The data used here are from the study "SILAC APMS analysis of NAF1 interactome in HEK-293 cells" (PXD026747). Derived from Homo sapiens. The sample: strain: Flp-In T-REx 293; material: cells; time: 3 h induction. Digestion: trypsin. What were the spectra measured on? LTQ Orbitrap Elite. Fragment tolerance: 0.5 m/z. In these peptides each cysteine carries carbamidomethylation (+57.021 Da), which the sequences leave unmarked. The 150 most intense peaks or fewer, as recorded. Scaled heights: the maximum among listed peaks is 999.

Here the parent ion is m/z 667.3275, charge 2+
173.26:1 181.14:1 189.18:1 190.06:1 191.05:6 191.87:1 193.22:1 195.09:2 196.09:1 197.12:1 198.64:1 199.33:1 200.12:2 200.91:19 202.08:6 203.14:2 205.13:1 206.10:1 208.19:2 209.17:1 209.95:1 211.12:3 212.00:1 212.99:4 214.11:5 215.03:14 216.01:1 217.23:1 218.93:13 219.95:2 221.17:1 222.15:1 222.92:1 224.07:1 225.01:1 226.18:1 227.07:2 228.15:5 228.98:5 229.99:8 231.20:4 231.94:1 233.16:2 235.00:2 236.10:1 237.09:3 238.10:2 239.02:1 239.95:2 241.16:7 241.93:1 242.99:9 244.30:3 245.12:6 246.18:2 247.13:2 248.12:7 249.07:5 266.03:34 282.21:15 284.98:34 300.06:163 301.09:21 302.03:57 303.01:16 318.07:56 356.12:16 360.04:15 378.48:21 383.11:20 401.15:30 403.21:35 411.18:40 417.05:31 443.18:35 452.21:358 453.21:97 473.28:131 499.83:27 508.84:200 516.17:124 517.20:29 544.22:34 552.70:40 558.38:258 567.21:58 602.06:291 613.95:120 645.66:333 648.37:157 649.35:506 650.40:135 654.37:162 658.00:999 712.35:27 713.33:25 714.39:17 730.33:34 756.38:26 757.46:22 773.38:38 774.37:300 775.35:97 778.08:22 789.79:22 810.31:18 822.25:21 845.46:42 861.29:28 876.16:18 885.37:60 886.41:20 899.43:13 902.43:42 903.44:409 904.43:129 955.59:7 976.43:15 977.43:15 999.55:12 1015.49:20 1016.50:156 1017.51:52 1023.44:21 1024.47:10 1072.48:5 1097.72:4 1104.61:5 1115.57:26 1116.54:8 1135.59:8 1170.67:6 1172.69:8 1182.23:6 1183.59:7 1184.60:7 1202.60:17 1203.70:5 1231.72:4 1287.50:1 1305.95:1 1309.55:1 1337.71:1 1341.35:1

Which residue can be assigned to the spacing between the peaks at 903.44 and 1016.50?
Difference 113.06, in line with leucine or isoleucine (L/I) (residue mass 113.08).

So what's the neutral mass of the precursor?
Result 1332.640 Da; calc: (m/z − 1.00728) × 2.

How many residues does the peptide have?
A total of 11 residues.

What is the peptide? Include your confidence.
1) MSVIEEGDCK[+4.0251]R[+6.0201] (0.99)

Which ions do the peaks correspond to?
y3 at 473.28; y6 at 774.37; y7 at 903.44; y7++ at 452.21; y8 at 1016.50; y8++ at 508.84; y9 at 1115.57; y9++ at 558.38; y10++ at 602.06; b3 at 318.07; b8 at 861.29; y6-H2O at 756.38; y7-H2O at 885.37; y7-H2O++ at 443.18; b3-H2O at 300.06; a4 at 403.21; precursor-H2O++ at 658.00; y6 isotope at 775.35; y7 isotope at 904.43; y8 isotope at 1017.51; y9 isotope at 1116.54

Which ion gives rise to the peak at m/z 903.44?
The peak at m/z 903.44 is assigned to y7, which represents the last 7 residues (EEGDCKR), charge 1+.

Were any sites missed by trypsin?
Missed cleavages: none.